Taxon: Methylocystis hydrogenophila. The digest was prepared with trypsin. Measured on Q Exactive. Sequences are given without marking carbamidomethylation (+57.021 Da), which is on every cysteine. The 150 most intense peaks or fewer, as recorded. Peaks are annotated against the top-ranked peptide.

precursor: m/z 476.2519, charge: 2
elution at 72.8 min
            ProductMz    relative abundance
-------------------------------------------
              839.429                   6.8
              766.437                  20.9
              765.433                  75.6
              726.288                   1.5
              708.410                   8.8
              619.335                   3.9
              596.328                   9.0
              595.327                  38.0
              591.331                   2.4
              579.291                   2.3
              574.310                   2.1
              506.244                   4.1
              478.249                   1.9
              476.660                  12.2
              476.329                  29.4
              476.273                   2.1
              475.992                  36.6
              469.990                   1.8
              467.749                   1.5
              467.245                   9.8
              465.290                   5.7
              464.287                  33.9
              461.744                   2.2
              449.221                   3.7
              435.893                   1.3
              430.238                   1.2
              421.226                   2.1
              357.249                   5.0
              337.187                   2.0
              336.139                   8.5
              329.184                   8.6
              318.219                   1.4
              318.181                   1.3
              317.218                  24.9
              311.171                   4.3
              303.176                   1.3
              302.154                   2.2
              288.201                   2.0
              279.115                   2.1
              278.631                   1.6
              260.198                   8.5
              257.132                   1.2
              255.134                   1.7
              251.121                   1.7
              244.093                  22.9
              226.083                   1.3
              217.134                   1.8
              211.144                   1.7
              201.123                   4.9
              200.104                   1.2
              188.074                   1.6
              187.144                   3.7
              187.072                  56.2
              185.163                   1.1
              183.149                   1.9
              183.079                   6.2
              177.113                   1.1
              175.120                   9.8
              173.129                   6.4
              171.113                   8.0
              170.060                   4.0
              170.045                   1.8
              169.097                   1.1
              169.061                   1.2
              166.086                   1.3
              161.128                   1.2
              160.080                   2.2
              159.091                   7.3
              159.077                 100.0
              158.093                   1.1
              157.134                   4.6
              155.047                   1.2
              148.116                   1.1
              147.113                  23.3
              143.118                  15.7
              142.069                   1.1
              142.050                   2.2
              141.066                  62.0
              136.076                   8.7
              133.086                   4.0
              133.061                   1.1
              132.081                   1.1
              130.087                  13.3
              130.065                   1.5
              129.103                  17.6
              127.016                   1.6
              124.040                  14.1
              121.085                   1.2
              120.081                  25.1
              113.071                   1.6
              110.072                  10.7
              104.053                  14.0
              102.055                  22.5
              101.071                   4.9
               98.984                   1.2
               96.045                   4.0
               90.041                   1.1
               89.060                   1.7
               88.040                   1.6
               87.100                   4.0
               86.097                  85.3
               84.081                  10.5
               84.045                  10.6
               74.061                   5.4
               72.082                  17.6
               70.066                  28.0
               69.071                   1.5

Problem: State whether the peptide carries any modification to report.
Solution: No, none.

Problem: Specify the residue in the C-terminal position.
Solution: Lysine (K)

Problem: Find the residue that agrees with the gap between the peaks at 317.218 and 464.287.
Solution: Difference 147.069, in line with phenylalanine (F) (residue mass 147.068).

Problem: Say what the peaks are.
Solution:
147.113,y1 +K
260.198,y2 +L
317.218,y3 +G
464.287,y4 +F
595.327,y5 +M
708.410,y6 +L
765.433,y7 +G
187.072,b2 +GE
244.093,b3 +G
129.103,y1-H2O
130.087,y1-NH3
169.061,b2-H2O
226.083,b3-H2O
159.077,a2
467.245,p-H2O^2
143.118,internal-GL-CO
171.113,internal-GL
251.121,internal-MF-CO
279.115,internal-MF
302.154,internal-GLM
318.181,internal-FGL
336.139,internal-MFG
449.221,internal-GLMF
84.045,E-H2O immonium
84.081,K-NH3 immonium
86.097,L/I immonium
102.055,E immonium
104.053,M immonium
120.081,F immonium
87.100,L/I immonium+i
121.085,F immonium+i
148.116,y1+i
160.080,a2+i
188.074,b2+i
318.219,y3+i
465.290,y4+i
467.749,p-H2O^2+i
596.328,y5+i
766.437,y7+i

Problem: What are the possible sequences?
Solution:
1. GEGLMFGLK (0.99)

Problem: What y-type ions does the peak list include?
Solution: y1, y2, y3, y4, y5, y6 and y7.

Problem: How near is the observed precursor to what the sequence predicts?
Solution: With a calculated m/z of 476.2520, the error comes to -0.3 ppm.

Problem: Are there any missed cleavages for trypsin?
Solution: Count: 0.